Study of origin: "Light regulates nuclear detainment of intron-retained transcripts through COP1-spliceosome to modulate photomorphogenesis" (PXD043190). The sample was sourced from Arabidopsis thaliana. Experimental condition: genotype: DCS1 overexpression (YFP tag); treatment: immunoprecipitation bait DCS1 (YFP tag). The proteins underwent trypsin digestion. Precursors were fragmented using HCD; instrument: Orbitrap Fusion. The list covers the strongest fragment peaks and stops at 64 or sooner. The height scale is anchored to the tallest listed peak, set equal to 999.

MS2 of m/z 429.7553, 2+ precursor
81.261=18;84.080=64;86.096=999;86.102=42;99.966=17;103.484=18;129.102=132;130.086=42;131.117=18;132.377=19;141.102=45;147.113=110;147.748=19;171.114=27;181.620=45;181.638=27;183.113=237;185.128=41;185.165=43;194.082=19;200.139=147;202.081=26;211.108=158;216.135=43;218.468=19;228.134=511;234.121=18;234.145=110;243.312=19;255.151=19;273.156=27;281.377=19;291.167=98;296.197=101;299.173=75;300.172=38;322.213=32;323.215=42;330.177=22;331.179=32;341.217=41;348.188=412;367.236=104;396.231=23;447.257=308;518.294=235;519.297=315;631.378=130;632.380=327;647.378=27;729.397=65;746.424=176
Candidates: {"LNLAVGGSK": "99%"}
Molecular formula: C37H67N11O12
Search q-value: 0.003
Neutral mass: 857.496 Da
Specificity: one end was not made by the enzyme
Order not shown by the fragments: L1-N2
Peak identities:
147.113 y1+
234.145 y2+
291.167 y3+
348.188 y4+
447.257 y5+
518.294 y6+
631.378 y7+
228.134 b2+
341.217 b3+
129.102 y1-H2O+
130.086 y1-NH3+
216.135 y2-H2O+
273.156 y3-H2O+
330.177 y4-H2O+
211.108 b2-NH3+
200.139 a2+
171.114 int AV
185.128 int LA
202.081 int GGS
299.173 int NLA
84.080 K-NH3 immonium
86.096 L/I immonium